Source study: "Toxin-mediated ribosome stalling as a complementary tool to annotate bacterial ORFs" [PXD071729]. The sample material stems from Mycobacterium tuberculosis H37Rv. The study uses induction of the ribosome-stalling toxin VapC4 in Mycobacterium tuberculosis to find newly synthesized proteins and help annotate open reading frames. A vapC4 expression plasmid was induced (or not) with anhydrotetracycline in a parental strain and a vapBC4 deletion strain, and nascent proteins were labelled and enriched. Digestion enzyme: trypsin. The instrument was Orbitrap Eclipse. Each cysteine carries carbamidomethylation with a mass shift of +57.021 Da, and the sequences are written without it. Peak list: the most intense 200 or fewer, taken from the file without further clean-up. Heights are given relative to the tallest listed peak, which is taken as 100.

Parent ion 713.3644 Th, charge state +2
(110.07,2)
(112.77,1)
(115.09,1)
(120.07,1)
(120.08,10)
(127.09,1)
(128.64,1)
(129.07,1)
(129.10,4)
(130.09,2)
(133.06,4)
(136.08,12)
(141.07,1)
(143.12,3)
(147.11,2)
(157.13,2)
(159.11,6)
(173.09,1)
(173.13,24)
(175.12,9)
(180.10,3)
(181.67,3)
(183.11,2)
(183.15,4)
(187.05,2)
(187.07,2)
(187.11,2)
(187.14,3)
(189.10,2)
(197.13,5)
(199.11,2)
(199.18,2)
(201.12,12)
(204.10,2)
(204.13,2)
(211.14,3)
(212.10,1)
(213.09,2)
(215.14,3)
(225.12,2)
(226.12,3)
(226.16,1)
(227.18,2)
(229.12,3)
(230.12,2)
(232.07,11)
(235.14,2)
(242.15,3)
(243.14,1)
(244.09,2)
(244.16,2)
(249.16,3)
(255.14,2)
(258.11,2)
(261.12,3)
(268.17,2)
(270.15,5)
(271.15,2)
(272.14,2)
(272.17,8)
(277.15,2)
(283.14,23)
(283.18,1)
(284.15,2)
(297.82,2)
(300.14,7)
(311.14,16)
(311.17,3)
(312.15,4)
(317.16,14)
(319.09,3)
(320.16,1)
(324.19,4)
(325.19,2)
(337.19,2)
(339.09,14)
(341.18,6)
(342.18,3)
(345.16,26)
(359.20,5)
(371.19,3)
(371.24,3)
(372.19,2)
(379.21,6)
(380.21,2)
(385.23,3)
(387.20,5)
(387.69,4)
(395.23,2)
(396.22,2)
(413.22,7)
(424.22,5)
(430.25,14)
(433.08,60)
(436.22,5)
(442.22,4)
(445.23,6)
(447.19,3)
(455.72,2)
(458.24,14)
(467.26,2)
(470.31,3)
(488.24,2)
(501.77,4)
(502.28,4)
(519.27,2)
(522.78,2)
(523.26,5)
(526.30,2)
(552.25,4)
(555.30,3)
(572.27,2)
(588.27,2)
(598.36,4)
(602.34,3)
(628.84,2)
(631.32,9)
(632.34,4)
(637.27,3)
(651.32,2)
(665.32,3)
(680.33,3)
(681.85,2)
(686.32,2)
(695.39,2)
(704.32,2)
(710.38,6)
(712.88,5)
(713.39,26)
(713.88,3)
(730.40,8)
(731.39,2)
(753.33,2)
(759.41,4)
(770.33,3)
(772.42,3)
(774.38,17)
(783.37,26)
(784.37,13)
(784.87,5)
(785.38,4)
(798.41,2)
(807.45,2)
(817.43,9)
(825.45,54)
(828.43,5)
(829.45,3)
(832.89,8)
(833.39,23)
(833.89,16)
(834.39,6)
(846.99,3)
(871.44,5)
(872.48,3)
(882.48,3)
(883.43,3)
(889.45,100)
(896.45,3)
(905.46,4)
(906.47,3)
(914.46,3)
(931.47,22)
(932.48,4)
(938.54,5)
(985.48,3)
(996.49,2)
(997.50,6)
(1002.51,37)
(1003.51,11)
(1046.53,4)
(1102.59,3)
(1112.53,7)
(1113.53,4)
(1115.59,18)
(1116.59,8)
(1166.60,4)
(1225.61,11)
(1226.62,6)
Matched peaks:
175.12: y1 +R
272.17: y2 +P
371.24: y3 +V
502.28: y4 +M
631.32: y5 +E
730.40: y6 +V
817.43: y7 +S
931.47: y8 +N
1002.51: y9 +A
1115.59: y10 +L
311.14: b2 +FY
424.22: b3 +L
255.14: y2-NH3
985.48: y9-NH3
283.14: a2
372.19: int(ANSV)
447.19: int(SVEM)
120.08: immonium F
136.08: immonium Y
284.15: a2 iso1
932.48: y8 iso1
1116.59: y10 iso1
Likeliest peptide: FYLANSVEMVPR
Est. probability: 99%
PTMs: none; Formula: C65H100N16O18S; Precursor mass error: +1.4 ppm; Explained intensity: 19%; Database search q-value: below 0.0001; From protein: Uncharacterized protein Rv2901c (Rv2901c, P9WL27); Location: 38-49; Taxon: Mycobacterium tuberculosis; Precursor neutral mass: 1424.714 Da; Order not fixed by the main ion series: F1-Y2